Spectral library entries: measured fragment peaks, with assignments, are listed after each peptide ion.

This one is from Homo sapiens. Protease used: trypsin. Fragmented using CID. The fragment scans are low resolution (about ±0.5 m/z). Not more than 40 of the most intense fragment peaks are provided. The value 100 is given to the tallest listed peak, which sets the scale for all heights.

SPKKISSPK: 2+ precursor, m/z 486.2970
185.1 / 11 (b2)
305.2 / 27
313.2 / 6
385.3 / 27 (y7-H2O++)
394.2 / 44 (y7++)
413.2 / 5
414.3 / 7
418.3 / 16 (y4)
424.2 / 5 (b4-NH3)
426.2 / 7
428.5 / 9
439.2 / 6
440.2 / 7
441.3 / 12 (b4)
442.3 / 9
443.2 / 5
449.3 / 6
450.4 / 26
451.3 / 6
455.5 / 6
456.3 / 9
457.3 / 19
458.3 / 6
464.5 / 6
467.3 / 34
468.3 / 100
469.2 / 23
477.1 / 68 (precursor-H2O++)
477.9 / 23
531.4 / 10 (y5)
554.3 / 10 (b5)
607.2 / 7
630.5 / 5
656.0 / 9
659.5 / 29 (y6)
667.4 / 21
759.4 / 16
770.5 / 5 (y7-NH3)
787.5 / 39 (y7)
825.6 / 6 (b8)
Estimated confidence: 0.99

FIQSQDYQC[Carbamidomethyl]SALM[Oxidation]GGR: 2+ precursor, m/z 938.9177
436.3 / 8 (y4)
549.4 / 7 (y5)
608.4 / 5
620.4 / 4 (y6)
626.4 / 6
690.5 / 6 (y7-NH3)
707.5 / 88 (y7)
708.5 / 54
709.5 / 14
719.4 / 4 (b6)
725.4 / 100
726.5 / 39
727.5 / 8
800.2 / 14 (y14-H2O++)
809.1 / 17 (y14++)
867.5 / 18 (y8)
868.5 / 6 (y8 isotope)
874.5 / 6
882.5 / 6 (b7)
893.5 / 5
894.6 / 5
897.9 / 15
898.7 / 10
906.9 / 9
907.7 / 7
908.8 / 16
919.6 / 11
920.6 / 24
921.6 / 23
922.7 / 6
995.6 / 14 (y9)
996.6 / 5 (y9 isotope)
1010.5 / 6 (b8)
1158.6 / 11 (y10)
1273.7 / 14 (y11)
1274.7 / 8 (y11 isotope)
1401.8 / 5 (y12)
1441.9 / 6 (b12)
1488.7 / 12 (y13)
1489.8 / 8 (y13 isotope)
Estimated confidence: 0.99